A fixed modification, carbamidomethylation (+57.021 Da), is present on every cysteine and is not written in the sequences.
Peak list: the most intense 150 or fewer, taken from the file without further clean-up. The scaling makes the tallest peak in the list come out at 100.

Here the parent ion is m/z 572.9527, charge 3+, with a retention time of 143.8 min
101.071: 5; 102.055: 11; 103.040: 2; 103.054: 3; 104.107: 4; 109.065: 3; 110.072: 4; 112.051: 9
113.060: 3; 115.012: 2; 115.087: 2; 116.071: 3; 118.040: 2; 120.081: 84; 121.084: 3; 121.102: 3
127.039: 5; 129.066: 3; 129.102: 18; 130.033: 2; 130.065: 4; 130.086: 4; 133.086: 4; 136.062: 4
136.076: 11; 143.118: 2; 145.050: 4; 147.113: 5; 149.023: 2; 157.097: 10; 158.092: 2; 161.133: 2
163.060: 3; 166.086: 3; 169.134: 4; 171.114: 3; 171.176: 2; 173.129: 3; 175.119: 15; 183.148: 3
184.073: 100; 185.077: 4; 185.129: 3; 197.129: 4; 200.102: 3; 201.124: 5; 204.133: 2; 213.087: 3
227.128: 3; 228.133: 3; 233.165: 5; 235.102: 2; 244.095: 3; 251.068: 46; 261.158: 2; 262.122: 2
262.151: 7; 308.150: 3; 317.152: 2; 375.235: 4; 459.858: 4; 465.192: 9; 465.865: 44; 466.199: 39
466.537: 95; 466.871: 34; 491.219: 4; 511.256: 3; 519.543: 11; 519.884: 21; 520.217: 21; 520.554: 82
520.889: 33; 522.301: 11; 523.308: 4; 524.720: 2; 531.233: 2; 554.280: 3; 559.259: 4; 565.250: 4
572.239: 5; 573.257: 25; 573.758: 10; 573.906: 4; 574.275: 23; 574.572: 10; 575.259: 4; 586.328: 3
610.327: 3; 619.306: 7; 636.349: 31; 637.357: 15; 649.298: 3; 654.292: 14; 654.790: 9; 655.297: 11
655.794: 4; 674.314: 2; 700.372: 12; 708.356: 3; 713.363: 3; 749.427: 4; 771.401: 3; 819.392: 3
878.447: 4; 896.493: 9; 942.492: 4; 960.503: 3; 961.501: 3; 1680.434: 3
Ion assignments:
  175.12 y1
  262.15 y2
  375.24 y3
  522.30 y4
  636.35 y5
  749.43 y6
  896.49 y7
  157.10 b2
  674.31 b7
  158.09 y1-17
  129.10 a2
  102.06 immonium E
  120.08 immonium F
  121.08 immonium F 13C
  523.31 y4 13C
  637.36 y5 13C
First choice: VGAGLM[Oxidation]EM[Oxidation]FLNFLSR (0.99)
PTMs: oxidation on M6 and oxidation on M8
Calculated mass: 1715.8375 Da
Explained intensity: 20%
Organism: Chlorella vulgaris
Residues whose order the peaks leave open: V1-G2, A3-E7

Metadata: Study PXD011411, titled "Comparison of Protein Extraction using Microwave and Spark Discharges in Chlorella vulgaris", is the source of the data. The biological material was derived from Chlorella vulgaris. Sample details: material: whole cells; treatment: spark discharge; extract: pellet; time: directly processed. Protein cleavage by trypsin. Which instrument and fragmentation? Q Exactive and HCD.